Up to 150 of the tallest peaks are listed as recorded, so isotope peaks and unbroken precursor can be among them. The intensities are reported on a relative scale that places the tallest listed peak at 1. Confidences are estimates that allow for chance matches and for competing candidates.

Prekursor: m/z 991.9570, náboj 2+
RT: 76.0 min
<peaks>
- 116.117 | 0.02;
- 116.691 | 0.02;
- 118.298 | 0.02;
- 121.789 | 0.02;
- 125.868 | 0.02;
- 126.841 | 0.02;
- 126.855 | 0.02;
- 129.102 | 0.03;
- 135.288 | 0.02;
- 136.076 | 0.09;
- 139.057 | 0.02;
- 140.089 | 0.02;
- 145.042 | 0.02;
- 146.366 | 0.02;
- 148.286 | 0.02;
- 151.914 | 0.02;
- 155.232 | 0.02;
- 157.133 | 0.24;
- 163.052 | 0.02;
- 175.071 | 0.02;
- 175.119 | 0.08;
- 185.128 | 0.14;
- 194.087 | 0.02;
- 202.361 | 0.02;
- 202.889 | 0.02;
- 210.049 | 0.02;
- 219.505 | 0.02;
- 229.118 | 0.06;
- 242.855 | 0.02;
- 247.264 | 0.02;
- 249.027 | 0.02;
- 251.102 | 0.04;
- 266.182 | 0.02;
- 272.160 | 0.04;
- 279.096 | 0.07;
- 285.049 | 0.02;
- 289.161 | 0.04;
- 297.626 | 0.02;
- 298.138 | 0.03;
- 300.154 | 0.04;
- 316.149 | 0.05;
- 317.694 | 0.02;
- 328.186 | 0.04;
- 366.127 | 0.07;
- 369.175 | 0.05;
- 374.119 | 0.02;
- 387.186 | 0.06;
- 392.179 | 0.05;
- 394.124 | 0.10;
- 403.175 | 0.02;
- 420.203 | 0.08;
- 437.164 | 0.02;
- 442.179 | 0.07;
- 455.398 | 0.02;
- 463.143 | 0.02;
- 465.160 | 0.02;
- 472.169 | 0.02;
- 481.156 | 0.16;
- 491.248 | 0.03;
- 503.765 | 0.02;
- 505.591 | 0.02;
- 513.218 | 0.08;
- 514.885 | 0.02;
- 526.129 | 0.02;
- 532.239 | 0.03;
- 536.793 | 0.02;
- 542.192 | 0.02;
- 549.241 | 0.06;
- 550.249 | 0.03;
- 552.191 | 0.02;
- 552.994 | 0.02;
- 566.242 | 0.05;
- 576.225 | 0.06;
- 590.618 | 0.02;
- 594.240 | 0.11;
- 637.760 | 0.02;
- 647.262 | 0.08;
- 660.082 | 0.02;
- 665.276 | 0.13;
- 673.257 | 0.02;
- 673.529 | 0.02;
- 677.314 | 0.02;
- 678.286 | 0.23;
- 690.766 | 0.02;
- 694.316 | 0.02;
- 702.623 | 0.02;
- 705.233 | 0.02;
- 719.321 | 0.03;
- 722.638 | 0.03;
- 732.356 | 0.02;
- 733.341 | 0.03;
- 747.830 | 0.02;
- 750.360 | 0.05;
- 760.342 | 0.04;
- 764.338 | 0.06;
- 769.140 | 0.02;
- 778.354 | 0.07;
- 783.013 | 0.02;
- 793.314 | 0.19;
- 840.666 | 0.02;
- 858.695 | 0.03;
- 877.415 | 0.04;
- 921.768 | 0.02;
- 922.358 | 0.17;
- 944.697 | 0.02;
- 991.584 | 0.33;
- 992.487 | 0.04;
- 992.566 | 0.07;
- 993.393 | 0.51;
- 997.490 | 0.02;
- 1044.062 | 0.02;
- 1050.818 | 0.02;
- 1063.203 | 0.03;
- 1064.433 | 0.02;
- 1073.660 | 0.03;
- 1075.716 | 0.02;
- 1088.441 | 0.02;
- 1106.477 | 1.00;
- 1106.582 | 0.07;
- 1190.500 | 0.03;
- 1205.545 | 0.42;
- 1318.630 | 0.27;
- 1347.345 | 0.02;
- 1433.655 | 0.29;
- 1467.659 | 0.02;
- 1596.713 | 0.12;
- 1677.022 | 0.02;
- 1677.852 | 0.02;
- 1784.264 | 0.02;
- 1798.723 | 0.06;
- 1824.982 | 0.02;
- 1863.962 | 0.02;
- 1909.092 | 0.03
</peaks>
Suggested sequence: ALSDYDLVLAEDEEMNR
How sure: 0.99
Mods: none | Elemental formula: C83H131N21O33S | Error: +2.8 ppm | Bond coverage: 14 of 16 | Neutral mass: 1981.899 Da | Residues the ladder does not order: A1-L2, L9-A10
Peak assignments:
y9	1106.477
y10	1205.545
y12	1433.655
y11	1318.630
a2	157.133
y5	678.286
y6	793.314
y7	922.358
internal-SDYD	481.156
b2	185.128
b6	665.276
y13	1596.713
internal-DYD	394.124
imm. Y	136.076
b6-H2O	647.262
y3	420.203
y1	175.119
internal-DY	279.096
internal-SDY	366.127
b7	778.354
y4	549.241
internal-DL	229.118
b4	387.186
b4-H2O	369.175
internal-LSD	316.149
internal-YDL	392.179
y2	289.161
internal-DLV	328.186
b3	272.160
internal-DY-CO	251.102
y4 isotope	550.249
b5-H2O	532.239
internal-YDLV	491.248
internal-LSD-H2O	298.138
y3-NH3	403.175
internal-EDE	374.119

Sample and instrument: The sample material stems from Homo sapiens. The sample: clinical group: histologically normal; time: adult; material: B cells; extract: basic reversed-phase peptide fractionation; method: basic reversed-phase fractionation, LTQ Orbitrap Elite; fraction: 24. For these spectra the fragmentation method was HCD.